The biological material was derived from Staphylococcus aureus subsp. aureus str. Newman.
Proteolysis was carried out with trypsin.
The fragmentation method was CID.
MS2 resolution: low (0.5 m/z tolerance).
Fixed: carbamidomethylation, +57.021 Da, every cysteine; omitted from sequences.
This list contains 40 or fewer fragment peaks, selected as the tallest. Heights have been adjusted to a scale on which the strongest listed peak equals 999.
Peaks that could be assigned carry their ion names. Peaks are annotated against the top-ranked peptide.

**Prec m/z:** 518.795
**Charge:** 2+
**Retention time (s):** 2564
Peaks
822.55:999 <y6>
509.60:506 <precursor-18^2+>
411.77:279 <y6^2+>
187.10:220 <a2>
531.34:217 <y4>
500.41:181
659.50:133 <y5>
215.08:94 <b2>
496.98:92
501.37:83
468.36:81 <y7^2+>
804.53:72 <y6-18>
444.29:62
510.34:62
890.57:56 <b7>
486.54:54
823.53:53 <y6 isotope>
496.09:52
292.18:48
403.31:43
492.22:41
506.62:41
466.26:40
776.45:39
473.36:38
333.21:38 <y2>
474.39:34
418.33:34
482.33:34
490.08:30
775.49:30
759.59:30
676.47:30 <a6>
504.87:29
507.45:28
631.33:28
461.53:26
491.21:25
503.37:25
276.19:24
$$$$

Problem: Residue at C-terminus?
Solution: K, that is, lysine.

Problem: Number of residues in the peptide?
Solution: It contains 8 residues.

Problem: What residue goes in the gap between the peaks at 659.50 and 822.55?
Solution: The residue matching the gap of 163.05 is tyrosine (Y), residue mass 163.06.

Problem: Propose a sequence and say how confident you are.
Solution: {"TIYKPTWK": 0.99}

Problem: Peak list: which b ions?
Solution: b2 and b7.

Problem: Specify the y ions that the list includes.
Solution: y2, y4, y5, y6 and y7.